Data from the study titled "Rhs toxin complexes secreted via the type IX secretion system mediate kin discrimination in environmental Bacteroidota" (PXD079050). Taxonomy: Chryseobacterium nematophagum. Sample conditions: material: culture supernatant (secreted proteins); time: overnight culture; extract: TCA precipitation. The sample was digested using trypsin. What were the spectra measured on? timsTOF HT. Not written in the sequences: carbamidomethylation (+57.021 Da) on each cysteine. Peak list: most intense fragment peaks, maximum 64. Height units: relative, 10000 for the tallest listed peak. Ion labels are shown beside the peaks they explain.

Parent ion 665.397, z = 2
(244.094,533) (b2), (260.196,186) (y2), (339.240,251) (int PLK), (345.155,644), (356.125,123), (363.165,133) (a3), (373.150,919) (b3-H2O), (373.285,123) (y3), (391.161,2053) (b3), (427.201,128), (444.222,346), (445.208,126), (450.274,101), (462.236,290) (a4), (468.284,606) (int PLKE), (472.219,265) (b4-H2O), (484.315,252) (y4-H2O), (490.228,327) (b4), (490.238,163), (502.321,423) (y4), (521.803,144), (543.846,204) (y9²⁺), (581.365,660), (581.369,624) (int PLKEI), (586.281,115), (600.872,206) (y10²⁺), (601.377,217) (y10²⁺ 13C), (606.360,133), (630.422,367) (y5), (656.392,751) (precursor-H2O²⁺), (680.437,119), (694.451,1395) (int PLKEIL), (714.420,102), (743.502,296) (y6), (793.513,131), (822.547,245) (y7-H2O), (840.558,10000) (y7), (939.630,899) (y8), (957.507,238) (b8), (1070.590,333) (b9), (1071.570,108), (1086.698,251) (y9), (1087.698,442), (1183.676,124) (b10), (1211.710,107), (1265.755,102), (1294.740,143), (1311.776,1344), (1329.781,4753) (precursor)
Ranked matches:
#1 ENFVPLKEILK (confidence 99%)
Modified residues: none
Intensity explained: 84%